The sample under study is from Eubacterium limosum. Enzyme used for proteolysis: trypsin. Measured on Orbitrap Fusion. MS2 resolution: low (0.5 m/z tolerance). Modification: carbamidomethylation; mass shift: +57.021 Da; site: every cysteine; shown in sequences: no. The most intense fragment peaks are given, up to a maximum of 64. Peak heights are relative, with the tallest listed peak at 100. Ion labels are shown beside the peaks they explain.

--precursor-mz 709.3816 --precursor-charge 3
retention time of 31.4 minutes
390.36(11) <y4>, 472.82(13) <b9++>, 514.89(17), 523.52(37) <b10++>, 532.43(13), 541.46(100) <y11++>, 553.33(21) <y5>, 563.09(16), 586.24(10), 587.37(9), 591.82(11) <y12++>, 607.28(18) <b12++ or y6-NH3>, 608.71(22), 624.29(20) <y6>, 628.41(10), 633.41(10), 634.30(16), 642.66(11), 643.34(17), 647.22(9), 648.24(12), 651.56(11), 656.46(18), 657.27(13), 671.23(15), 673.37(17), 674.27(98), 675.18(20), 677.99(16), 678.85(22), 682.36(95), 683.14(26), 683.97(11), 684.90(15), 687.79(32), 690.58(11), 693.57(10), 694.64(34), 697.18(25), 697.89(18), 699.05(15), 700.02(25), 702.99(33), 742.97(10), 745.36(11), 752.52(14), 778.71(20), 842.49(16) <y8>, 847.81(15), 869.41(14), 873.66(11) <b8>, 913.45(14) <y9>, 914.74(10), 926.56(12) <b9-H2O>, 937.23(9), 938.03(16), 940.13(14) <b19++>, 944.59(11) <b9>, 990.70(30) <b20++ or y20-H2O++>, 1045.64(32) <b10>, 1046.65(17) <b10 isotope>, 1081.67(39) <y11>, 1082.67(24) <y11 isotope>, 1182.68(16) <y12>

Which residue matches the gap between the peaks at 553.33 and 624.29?
The difference is 70.96, which corresponds to alanine (A), residue mass 71.04.

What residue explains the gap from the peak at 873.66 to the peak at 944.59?
With a residue mass of 71.04, alanine (A) matches the gap of 70.93.

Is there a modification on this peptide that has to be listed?
No modifications to list.

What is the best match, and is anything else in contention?
KYNLIAGIATPAAMSAYAATK - 99%

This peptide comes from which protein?
ABC transporter substrate-binding protein (PTZ04_09450, A0ABT5URK3), residues 98 to 118; it is shared, with other genes numbering 1.

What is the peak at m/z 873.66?
Identity of m/z 873.66: b8 - the first 8 residues (KYNLIAGI), charge 1+.

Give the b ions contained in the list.
b8, b9, b10 and b19.

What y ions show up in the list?
y4, y5, y6, y8, y9, y11 and y12.